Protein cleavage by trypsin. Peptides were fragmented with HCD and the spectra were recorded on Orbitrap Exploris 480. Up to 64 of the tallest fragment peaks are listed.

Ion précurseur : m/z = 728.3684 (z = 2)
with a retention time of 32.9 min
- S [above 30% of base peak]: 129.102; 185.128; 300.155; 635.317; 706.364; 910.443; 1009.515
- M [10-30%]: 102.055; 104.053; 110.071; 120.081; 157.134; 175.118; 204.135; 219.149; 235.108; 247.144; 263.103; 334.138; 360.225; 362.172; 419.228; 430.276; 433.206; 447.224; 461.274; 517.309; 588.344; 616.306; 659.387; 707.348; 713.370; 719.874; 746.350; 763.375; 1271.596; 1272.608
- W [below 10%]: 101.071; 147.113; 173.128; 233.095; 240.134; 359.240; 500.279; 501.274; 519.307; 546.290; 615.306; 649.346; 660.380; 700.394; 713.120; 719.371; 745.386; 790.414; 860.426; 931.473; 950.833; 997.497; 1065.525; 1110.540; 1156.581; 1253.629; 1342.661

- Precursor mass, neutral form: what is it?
  By the relation M = (m/z − 1.00728) × 2, M is 1454.722 Da.

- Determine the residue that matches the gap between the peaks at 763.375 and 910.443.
  The observed gap, 147.068, agrees with the residue mass of phenylalanine (F), 147.068.

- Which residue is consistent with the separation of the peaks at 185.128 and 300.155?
  Gap 115.027: aspartate (D), residue mass 115.027.

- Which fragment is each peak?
  y1 +K = 147.113, y2 +G = 204.135, y4 +GV = 360.225, y5 +T = 461.274, y6 +C[Propionamide] = 635.317, y7 +Q = 763.375, y8 +F = 910.443, y9 +V = 1009.515, y10 +F = 1156.581, y11 +D = 1271.596, b2 +LA = 185.128, b3 +D = 300.155, b4 +F = 447.224, b5 +V = 546.290, y1-H2O = 129.102, y7-NH3 = 746.350, a2 = 157.134, a4 = 419.228, FV-CO internal = 219.149, DF-CO internal = 235.108, FV internal = 247.144, DF internal = 263.103, ADF internal = 334.138, DFV internal = 362.172, ADFV internal = 433.206, immonium Q = 101.071, immonium F = 120.081, y11 isotope = 1272.608

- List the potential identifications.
  LADFVFQC[Propionamide]TGVGK
Confidence: good, 90%

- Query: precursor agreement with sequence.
  That is an error of -0.4 ppm, since the calculated m/z is 728.3687.

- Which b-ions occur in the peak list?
  b2, b3, b4 and b5.

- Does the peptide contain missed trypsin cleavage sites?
  It has none.